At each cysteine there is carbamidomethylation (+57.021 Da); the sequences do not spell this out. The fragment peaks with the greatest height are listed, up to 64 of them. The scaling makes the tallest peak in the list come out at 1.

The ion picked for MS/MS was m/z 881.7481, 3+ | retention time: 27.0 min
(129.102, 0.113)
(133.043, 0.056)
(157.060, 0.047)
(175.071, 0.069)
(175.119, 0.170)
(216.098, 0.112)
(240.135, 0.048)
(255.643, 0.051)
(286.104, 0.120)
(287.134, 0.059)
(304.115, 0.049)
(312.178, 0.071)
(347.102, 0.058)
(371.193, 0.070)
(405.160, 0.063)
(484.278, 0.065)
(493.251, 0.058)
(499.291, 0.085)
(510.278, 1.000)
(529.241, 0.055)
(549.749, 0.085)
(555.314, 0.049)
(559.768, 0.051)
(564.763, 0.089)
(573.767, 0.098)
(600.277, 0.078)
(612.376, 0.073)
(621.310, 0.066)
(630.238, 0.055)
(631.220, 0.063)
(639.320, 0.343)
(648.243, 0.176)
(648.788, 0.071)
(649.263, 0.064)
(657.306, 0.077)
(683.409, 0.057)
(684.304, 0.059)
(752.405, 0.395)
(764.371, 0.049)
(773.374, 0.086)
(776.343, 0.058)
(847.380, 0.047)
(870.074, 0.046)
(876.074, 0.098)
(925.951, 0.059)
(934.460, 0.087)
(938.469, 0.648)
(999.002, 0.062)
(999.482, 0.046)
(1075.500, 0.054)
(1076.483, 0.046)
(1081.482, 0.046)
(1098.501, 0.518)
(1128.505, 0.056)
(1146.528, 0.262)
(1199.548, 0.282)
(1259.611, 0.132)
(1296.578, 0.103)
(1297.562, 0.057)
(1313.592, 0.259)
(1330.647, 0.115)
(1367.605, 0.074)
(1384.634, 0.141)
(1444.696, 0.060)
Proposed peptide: SSETNEKPTTALANTCGELEPTHR
Posterior probability: 99%
Could also be: none in contention
Mods: only the fixed ones
Formula: C107H175N33O43S
Calculated monoisotopic mass: 2642.2242 Da
Mass error: -0.7 ppm
Explained intensity: 86%
Residues whose order the peaks leave open: N5-E6, P8-T10, G17-E18, P21-T22
Assigned peaks: 133.043 = imm(C(cam)) | 157.060 = b2-18 | 175.071 = b2 | 175.119 = y1 | 216.098 = internal-TN | 255.643 = y4^2 | 286.104 = b3-18 | 287.134 = internal-ANT | 304.115 = b3 | 312.178 = y2 | 347.102 = internal-CGE | 371.193 = internal-PTTA | 405.160 = b4 | 484.278 = internal-PTTAL | 493.251 = y4-17 | 510.278 = y4 | 529.241 = b10-18^2 | 549.749 = y9^2 | 555.314 = internal-PTTALA | 564.763 = b11-18^2 | 573.767 = b11^2 | 600.277 = y10^2 | 621.310 = y5-18 | 630.238 = b6-18 | 631.220 = b6-17 | 639.320 = y5 | 648.243 = b6 | 648.788 = y11-17^2 | 684.304 = y12-17^2 | 752.405 = y6 | 764.371 = b15-18^2 | 773.374 = b15^2 | 776.343 = b7 | 876.074 = precursor-17^3 | 934.460 = y17^2 | 938.469 = y8 | 1075.500 = b10 | 1081.482 = y9-17 | 1098.501 = y9 | 1146.528 = b11 | 1199.548 = y10 | 1259.611 = b12 | 1313.592 = y11 | 1330.647 = b13 | 1367.605 = y12-17 | 1384.634 = y12 | 1444.696 = b14

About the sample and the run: Experimental condition: run type: standard. Fragmented using HCD. The sample consists of synthetic peptides.